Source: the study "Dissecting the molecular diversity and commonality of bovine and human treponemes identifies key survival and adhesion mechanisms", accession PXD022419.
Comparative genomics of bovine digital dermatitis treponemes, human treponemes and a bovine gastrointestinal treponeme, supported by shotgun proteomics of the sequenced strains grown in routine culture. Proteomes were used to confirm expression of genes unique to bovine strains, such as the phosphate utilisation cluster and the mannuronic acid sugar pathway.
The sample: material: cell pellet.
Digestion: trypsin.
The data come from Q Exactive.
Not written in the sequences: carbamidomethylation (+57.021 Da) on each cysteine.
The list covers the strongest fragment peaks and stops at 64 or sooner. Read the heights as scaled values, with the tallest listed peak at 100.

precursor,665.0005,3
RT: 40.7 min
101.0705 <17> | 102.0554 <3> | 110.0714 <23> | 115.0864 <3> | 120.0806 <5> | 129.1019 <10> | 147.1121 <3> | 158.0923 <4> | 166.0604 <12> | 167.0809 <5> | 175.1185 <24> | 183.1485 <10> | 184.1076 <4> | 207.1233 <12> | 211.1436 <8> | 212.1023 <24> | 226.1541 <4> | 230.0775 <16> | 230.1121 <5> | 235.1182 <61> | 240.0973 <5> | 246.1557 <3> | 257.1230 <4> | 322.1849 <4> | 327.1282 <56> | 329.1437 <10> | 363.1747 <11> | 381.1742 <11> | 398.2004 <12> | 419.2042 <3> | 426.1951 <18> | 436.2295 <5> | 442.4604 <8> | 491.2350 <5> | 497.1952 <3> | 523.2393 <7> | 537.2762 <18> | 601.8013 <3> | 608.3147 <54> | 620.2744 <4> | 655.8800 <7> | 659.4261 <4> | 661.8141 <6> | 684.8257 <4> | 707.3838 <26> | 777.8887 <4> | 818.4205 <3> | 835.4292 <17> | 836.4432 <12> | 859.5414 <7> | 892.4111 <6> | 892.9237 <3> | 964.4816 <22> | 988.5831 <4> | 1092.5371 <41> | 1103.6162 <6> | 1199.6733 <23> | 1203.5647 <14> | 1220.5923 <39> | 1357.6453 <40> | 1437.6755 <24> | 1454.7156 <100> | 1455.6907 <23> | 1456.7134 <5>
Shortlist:
  LPNDVPHQQEQVATNFR | confident, 99%
Modifications: none
Calculated mass: 1991.9813 Da
Precursor error: -0.8 ppm
Explained intensity: 79%
Protein match: PPM-type phosphatase domain-containing protein (HMPREF9195_01936, A0AA87TEH6)
Precursor neutral mass: 1991.980 Da
Fragment assignments:
y12 1454.7156
internal-PH 235.1182
internal-PND 327.1282
y5 608.3147
y9 1092.5371
y11 1357.6453
y10 1220.5923
y6 707.3838
internal-PN 212.1023
y1 175.1185
y12-17 1437.6755
H immonium 110.0714
y8 964.4816
internal-PNDV 426.1951
y4 537.2762
Q immonium 101.0705
y7 835.4292
internal-ND 230.0775
y10-17 1203.5647
internal-PH-28 207.1233
internal-PHQ 363.1747
a2 183.1485
internal-NDV 329.1437
b2 211.1436
y3 436.2295
b13 1456.7134
internal-PHQQ 491.2350
F immonium 120.0806
internal-PN-28 184.1076
internal-PHQQE 620.2744
internal-QQ 257.1230
y1-17 158.0923
b12-17^2+ 684.8257
y2 322.1849
y7-17 818.4205
y10-18^2+ 601.8013
E immonium 102.0554
y3-17 419.2042